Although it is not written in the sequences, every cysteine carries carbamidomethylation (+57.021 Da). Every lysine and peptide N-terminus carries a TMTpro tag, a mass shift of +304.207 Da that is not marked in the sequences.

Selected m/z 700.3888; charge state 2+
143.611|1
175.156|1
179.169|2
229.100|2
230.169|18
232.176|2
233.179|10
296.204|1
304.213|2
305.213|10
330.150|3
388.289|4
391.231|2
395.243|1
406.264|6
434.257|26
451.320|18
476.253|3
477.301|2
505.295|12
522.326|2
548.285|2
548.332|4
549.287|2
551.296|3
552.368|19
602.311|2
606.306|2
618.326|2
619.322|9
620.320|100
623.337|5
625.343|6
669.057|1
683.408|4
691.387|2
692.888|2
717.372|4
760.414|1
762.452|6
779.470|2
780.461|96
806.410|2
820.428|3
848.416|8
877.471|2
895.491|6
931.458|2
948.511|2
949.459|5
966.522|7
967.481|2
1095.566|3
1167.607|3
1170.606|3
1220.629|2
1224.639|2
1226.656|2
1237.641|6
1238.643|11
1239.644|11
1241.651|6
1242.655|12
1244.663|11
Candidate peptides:
1. EADPMTK [0.99]
Modifications: only the fixed ones; Elemental formula: C48[13C]14H104N10[15N]4O19S; Cleavages seen: 6 of 6; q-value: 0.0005; Source protein: Synaptobrevin homolog YKT6 (YKT6, O15498); Taxon: Homo sapiens; Neutral mass: 1398.763 Da
Fragment matches: 229.100 -> int. PM; 305.213 -> tag ion; 330.150 -> int. PMT; 406.264 -> a1; 434.257 -> b1; 451.320 -> y1; 477.301 -> a2; 505.295 -> b2; 552.368 -> y2; 602.311 -> b3-H2O; 620.320 -> b3; 683.408 -> y3; 691.387 -> precursor-H2O²⁺; 717.372 -> b4; 762.452 -> y4-H2O; 780.461 -> y4; 848.416 -> b5; 877.471 -> y5-H2O; 895.491 -> y5; 931.458 -> b6-H2O; 948.511 -> y6-H2O; 949.459 -> b6; 966.522 -> y6

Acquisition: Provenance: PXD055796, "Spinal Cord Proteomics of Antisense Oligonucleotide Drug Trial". Material from Homo sapiens was analysed. Experimental condition: run type: fraction series; material: spinal cord tissue; extract: high-pH reversed-phase peptide fraction; fraction: 60. The digestion used trypsin. Spectra were acquired by HCD fragmentation; the instrument was Orbitrap Astral.